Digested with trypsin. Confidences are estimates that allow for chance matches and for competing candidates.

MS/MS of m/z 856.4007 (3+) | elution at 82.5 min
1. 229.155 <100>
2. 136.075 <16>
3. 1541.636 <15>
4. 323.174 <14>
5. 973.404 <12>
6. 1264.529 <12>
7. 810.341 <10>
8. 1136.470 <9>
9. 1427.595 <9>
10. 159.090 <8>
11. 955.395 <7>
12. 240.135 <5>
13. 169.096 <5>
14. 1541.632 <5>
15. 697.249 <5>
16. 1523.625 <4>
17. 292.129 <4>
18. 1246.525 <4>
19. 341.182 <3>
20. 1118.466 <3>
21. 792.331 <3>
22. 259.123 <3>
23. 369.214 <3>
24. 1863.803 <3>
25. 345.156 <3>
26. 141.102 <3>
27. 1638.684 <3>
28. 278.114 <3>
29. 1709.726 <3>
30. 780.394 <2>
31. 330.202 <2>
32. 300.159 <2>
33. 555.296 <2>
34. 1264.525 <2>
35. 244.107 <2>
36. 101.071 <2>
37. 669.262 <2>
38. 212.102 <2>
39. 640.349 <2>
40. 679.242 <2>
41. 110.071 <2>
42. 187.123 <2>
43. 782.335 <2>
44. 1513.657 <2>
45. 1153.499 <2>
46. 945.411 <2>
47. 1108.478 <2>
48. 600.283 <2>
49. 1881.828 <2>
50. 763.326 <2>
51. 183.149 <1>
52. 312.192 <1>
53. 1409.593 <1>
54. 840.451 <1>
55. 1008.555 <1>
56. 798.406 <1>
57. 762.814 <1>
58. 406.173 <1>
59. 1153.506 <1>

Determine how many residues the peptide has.
21 residues in total.

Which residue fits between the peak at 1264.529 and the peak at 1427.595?
The gap comes to 163.066. The residue that fits is tyrosine (Y), residue mass 163.063.

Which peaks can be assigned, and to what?
y2+ +PL at 229.155, y3+ +T at 330.202, b6+ at 810.341, b7+ +Y at 973.404, b8+ +Y at 1136.470, b9+ +Q at 1264.529, b10+ +Y at 1427.595, b11+ +N at 1541.632, b12+ +P at 1638.684, b13+ +A at 1709.726, y3-H2O+ at 312.192, y4-H2O+ at 369.214, y5-H2O+ at 555.296, y10-H2O+ at 1008.555, b5-H2O+ at 679.242, b6-H2O+ at 792.331, b7-H2O+ at 955.395, b8-H2O+ at 1118.466, b9-H2O+ at 1246.525, b11-H2O+ at 1523.625, b11-NH3++ at 762.814, b15-H2O+ at 1863.803, a7+ at 945.411, a8+ at 1108.478, int(PA-CO) at 141.102, int(PA) at 169.096, int(NP) at 212.102, int(PAA) at 240.135, int(WG) at 244.107, int(YN) at 278.114, int(YQ) at 292.129, int(PAAT) at 341.182, int(WGT) at 345.156, int(QYN) at 406.173, int(PAATIW) at 640.349, imm(Q) at 101.071, imm(H) at 110.071, imm(Y) at 136.075, imm(W) at 159.090

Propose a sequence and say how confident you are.
1. EEDWHLYYQYNPAATIWGTPL | 99%

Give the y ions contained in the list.
y2 and y3.